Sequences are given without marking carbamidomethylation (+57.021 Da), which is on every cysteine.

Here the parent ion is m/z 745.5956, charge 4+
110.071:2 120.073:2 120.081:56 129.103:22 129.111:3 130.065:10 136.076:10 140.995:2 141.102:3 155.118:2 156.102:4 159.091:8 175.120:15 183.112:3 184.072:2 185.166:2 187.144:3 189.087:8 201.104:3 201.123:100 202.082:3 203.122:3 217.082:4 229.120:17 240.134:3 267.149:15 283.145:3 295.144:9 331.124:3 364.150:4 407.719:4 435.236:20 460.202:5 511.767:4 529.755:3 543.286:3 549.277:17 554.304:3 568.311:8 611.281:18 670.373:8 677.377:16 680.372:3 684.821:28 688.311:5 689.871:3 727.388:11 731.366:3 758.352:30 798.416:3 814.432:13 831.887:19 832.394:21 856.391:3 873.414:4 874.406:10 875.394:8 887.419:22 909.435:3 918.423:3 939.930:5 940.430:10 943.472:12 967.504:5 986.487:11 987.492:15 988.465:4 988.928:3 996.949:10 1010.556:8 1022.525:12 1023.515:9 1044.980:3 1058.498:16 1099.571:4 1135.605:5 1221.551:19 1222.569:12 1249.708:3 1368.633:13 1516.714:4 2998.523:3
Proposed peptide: DISEKDWLNSEFFFYDEHKNPYR (high, 99%)
PTMs: none | Formula: C138H187N33O42 | Calculated monoisotopic mass: 2978.3511 Da | Cleavages seen: 16 of 22 | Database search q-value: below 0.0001 | Protein's organism: Solanum lycopersicum | Order taken from the database: D1-I2, S3-D6, S10-E11, P21-Y22
What each peak is:
| m/z | ion |
|---|---|
| 110.071 | Imm-H |
| 120.081 | Imm-F |
| 136.076 | Imm-Y |
| 159.091 | Imm-W |
| 175.120 | y1 |
| 184.072 | int NS-H2O |
| 189.087 | int SE-CO |
| 201.123 | a2 |
| 202.082 | int NS |
| 217.082 | int SE |
| 229.120 | b2 |
| 267.149 | int FF-CO |
| 295.144 | int FF |
| 331.124 | int NSE |
| 364.150 | int SEF |
| 407.719 | y6++ |
| 435.236 | y3 |
| 460.202 | int SEKD |
| 529.755 | y8++ |
| 549.277 | y4 |
| 611.281 | y9++ |
| 677.377 | y5 |
| 684.821 | y10++ |
| 688.311 | b6 |
| 758.352 | y11++ |
| 814.432 | y6 |
| 831.887 | y12++ |
| 832.394 | y12++ 13C |
| 856.391 | b7-H2O |
| 874.406 | b7 |
| 887.419 | y13-H2O++ |
| 939.930 | y14++ |
| 940.430 | y14++ 13C |
| 943.472 | y7 |
| 987.492 | b8 |
| 996.949 | y15++ |
| 1044.980 | y16-NH3++ |
| 1058.498 | y8 |
| 1221.551 | y9 |
| 1368.633 | y10 |

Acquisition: Biological source: Solanum lycopersicum. Experimental condition: strain: Micro-Tom; material: stamens from 10 mm floral buds. The peptides come from proteins digested with trypsin. Source instrument: Q Exactive.